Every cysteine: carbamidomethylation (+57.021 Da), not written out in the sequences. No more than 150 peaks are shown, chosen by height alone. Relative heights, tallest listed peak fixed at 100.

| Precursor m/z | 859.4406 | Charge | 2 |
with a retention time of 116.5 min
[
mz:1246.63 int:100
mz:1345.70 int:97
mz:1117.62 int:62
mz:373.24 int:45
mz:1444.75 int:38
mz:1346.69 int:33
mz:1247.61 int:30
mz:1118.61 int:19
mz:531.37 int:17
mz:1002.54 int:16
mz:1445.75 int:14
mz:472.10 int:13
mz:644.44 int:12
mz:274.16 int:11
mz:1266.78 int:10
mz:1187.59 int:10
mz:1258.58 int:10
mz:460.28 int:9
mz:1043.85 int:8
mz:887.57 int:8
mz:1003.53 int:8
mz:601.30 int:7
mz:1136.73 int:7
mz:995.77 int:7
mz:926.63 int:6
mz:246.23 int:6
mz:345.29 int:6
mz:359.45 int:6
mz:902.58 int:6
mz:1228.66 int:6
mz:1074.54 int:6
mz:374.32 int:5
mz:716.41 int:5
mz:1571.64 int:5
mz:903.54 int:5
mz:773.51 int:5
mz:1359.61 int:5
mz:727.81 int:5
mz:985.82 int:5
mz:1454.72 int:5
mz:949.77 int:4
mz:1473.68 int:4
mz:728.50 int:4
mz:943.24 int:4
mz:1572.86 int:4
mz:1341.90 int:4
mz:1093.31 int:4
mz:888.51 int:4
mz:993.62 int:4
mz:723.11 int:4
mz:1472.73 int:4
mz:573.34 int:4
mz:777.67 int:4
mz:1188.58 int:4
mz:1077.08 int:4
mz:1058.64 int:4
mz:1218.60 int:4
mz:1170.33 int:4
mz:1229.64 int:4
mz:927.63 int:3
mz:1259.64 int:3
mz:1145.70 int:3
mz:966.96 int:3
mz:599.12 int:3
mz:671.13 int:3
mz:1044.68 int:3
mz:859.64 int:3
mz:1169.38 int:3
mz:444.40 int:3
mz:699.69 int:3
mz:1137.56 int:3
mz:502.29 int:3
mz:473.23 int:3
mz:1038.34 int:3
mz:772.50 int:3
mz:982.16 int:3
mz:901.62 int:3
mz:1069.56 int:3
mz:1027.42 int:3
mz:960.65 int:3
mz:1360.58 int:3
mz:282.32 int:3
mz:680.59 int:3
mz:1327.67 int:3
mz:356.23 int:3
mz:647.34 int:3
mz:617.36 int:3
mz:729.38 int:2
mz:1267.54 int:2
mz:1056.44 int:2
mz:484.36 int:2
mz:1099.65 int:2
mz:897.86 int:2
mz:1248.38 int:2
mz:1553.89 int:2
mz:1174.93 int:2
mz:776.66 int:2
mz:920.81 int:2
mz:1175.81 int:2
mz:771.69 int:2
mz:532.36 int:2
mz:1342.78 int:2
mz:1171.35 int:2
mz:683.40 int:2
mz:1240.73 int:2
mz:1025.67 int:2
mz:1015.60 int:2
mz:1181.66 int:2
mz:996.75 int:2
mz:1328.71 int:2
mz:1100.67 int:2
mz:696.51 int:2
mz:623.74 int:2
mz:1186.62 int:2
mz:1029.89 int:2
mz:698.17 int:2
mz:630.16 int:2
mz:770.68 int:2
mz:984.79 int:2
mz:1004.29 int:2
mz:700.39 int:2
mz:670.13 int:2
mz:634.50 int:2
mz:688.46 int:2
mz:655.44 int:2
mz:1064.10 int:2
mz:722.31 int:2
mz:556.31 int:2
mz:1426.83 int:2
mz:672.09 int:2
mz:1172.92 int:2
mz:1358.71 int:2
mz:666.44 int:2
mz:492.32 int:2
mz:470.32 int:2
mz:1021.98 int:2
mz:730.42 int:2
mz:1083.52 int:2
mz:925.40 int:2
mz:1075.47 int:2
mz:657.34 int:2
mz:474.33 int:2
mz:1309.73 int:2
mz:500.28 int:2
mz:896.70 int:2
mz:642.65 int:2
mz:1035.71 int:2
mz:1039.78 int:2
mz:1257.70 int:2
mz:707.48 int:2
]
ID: CLVVEDDNEIATIVK
Match confidence: confident, 99%
Next best: none close
Modifications: only the fixed ones | Share of listed intensity explained: 66% | Bonds covered: 12 of 14 | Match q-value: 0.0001
Ions assigned:
  460.28 y4
  531.37 y5
  644.44 y6
  773.51 y7
  887.57 y8
  1002.54 y9
  1117.62 y10
  1246.63 y11
  1345.70 y12
  1444.75 y13
  274.16 b2
  373.24 b3
  472.10 b4
  601.30 b5
  716.41 b6
  1074.54 b9
  1187.59 b10
  1258.58 b11
  1359.61 b12
  1472.73 b13
  1099.65 y10-H2O
  1228.66 y11-H2O
  1327.67 y12-H2O
  1056.44 b9-H2O
  1454.72 b13-H2O
  345.29 a3
  573.34 a5
  374.32 b3 isotope
  473.23 b4 isotope
  532.36 y5 isotope
  888.51 y8 isotope
  1003.53 y9 isotope
  1075.47 b9 isotope
  1118.61 y10 isotope
  1188.58 b10 isotope
  1247.61 y11 isotope
  1259.64 b11 isotope
  1346.69 y12 isotope
  1360.58 b12 isotope
  1445.75 y13 isotope
  1473.68 b13 isotope

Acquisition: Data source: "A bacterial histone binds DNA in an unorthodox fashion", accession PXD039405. Protease for the digest: trypsin. Note that fragmentation was by CID. Expect fragment mass errors of up to 0.5 m/z.